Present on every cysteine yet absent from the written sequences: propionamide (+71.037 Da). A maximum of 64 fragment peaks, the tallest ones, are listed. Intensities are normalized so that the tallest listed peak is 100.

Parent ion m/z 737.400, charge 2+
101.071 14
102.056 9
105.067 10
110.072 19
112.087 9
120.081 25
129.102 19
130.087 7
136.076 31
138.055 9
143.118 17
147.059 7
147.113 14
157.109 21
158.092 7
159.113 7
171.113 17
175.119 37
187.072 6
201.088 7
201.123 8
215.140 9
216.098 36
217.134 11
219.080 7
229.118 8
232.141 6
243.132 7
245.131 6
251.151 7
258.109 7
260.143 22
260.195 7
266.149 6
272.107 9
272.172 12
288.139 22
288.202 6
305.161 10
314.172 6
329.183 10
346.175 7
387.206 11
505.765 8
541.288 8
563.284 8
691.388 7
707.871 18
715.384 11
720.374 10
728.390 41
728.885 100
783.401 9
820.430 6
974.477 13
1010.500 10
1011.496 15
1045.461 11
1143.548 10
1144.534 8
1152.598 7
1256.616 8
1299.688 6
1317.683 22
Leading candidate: RPATVEEINAAFR, 90%
Mods: none
Formula: C64H104N20O20
Share of listed intensity explained: 38%
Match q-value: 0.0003
Neutral mass: 1472.785 Da
Order taken from the database: P2-E6, I8-N9
Fragment assignments:
102.056	imm. E
112.087	imm. R-NH3
120.081	imm. F
157.109	y1-H2O
158.092	y1-NH3
175.119	y1
305.161	y2-NH3
505.765	b9^2
541.288	b10^2
691.388	y6
728.390	prec-H2O^2
728.885	prec-NH3^2
783.401	b7
820.430	y7
1152.598	b11
1299.688	b12
1317.683	y12

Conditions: Digest: trypsin. Source instrument: Q Exactive.